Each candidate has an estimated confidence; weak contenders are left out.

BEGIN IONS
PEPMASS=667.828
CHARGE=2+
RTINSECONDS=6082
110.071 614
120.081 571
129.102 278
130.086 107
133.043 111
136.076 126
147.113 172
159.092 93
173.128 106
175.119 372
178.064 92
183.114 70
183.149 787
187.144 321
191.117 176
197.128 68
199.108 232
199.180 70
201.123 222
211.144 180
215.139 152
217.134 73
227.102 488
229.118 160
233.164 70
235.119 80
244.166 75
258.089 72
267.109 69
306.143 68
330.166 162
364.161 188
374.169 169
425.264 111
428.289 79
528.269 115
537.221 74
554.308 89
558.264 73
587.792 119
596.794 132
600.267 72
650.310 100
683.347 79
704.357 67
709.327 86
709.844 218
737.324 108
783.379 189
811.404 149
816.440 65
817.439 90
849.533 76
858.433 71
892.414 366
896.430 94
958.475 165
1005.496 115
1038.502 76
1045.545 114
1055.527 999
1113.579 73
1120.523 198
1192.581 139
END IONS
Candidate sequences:
1. TLDIGNALMAC[Carbamidomethyl]R: 0.99
Chemical formula: C54H95N17O18S2 | Monoisotopic mass: 1333.6482 Da | Measured neutral mass: 1333.641 Da | Stretches of unproven order: T1-L2, G5-A7, L8-C11
Fragment annotation: 175.119: y1, 650.310: y5, 892.414: y8, 1005.496: y9, 1120.523: y10, 215.139: b2, 330.166: b3, 197.128: b2-H2O, 187.144: a2, 133.043: immonium C(cam)

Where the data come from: Species sampled: Mus musculus. The protein sample was treated with trypsin for digestion. The instrument in this experiment was Orbitrap Exploris 480; ions were fragmented by HCD.